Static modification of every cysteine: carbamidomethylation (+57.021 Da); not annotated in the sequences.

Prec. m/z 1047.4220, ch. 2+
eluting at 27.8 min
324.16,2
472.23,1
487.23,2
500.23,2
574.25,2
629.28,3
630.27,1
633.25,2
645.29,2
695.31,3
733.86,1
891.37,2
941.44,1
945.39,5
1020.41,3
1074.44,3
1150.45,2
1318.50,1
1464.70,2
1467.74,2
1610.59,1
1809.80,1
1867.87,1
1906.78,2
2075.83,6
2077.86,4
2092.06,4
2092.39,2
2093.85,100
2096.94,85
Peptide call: GELAEEFDEEGNEASYPAH
Confidence: 0.90
Molecular formula: C89H124N22O37
Theoretical neutral mass: 2092.8498 Da
Precursor mass error: -9.7 ppm
Matched intensity: 51%
Backbone bonds with an ion: 10 of 18
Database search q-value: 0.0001
Peptide ends: one end was not made by the enzyme
Order not fixed by the main ion series: G1-E5, G11-E13, P17-H19
Peak assignments: 324.16 (y(3)), 487.23 (y(4)), 500.23 (b(5)), 574.25 (y(5)), 629.28 (b(6)), 645.29 (y(6)), 891.37 (b(8)), 945.39 (y(9)), 1020.41 (b(9)), 1074.44 (y(10)), 1318.50 (y(12)), 2093.85 (p)

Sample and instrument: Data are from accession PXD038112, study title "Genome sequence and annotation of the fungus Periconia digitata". Sampled organism(s): Periconia digitata. Recorded for this sample: strain: Y3 (CNCM I-4278); material: mycelium. The proteins had been digested by trypsin. Recorded on timsTOF Pro.